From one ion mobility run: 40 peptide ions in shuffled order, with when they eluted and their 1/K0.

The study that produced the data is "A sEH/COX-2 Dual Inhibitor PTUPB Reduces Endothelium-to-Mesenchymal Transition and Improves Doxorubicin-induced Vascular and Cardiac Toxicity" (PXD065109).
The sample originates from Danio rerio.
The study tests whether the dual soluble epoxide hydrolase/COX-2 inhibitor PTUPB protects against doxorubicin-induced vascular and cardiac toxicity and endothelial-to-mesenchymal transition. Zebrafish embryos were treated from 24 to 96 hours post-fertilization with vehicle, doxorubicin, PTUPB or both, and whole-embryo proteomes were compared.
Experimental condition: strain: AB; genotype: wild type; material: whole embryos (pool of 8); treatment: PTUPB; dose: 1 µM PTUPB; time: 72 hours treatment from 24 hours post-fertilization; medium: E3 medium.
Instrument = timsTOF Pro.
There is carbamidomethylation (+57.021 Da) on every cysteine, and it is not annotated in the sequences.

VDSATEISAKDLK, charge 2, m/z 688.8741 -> 1/K0 0.970, RT 27.3 min
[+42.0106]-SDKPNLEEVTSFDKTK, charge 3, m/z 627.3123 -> 1/K0 0.862, RT 62.2 min
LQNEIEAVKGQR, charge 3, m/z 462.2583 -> 1/K0 0.757, RT 25.0 min
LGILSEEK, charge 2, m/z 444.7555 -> 1/K0 0.782, RT 31.0 min
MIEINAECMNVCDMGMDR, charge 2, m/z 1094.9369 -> 1/K0 1.173, RT 60.9 min
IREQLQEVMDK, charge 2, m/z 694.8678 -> 1/K0 0.952, RT 63.5 min
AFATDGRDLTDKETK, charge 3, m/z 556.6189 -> 1/K0 0.813, RT 24.3 min
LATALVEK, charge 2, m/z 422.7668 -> 1/K0 0.761, RT 33.2 min
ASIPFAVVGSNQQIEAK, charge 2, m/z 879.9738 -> 1/K0 1.085, RT 61.1 min
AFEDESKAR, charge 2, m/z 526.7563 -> 1/K0 0.837, RT 17.9 min
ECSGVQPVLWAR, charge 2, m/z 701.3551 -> 1/K0 0.932, RT 60.3 min
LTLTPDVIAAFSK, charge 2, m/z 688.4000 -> 1/K0 0.923, RT 67.7 min
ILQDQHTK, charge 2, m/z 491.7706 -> 1/K0 0.800, RT 16.0 min
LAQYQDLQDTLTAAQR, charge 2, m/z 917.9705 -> 1/K0 1.093, RT 55.5 min
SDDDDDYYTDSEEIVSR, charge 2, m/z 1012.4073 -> 1/K0 1.109, RT 43.1 min
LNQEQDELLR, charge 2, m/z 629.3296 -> 1/K0 0.902, RT 29.9 min
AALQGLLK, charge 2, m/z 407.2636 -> 1/K0 0.746, RT 36.4 min
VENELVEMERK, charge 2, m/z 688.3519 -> 1/K0 0.937, RT 29.3 min
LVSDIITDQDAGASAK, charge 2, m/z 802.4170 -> 1/K0 1.024, RT 51.5 min
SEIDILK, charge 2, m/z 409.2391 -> 1/K0 0.752, RT 35.3 min
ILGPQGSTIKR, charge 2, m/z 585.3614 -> 1/K0 0.892, RT 24.4 min
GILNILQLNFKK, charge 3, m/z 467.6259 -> 1/K0 0.762, RT 68.7 min
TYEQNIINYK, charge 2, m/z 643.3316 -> 1/K0 0.938, RT 50.6 min
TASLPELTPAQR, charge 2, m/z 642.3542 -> 1/K0 0.900, RT 54.4 min
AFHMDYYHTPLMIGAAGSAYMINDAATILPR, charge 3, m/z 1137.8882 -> 1/K0 1.311, RT 68.5 min
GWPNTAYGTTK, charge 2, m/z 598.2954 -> 1/K0 0.852, RT 29.2 min
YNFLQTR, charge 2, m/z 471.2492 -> 1/K0 0.784, RT 33.7 min
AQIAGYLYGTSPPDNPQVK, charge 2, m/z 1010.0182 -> 1/K0 1.143, RT 55.6 min
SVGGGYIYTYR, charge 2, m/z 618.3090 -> 1/K0 0.890, RT 54.7 min
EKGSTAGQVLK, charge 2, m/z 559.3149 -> 1/K0 0.833, RT 19.4 min
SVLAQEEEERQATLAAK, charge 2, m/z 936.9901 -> 1/K0 1.179, RT 62.5 min
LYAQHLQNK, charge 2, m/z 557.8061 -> 1/K0 0.875, RT 20.6 min
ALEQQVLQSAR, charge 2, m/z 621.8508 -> 1/K0 0.871, RT 50.7 min
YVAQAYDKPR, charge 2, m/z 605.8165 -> 1/K0 0.923, RT 21.0 min
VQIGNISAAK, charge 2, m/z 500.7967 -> 1/K0 0.806, RT 28.7 min
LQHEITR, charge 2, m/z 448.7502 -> 1/K0 0.778, RT 18.2 min
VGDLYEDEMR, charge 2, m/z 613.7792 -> 1/K0 0.879, RT 50.3 min
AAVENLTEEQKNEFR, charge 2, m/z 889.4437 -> 1/K0 1.123, RT 60.6 min
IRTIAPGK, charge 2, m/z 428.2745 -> 1/K0 0.766, RT 20.6 min
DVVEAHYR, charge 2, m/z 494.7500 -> 1/K0 0.821, RT 21.7 min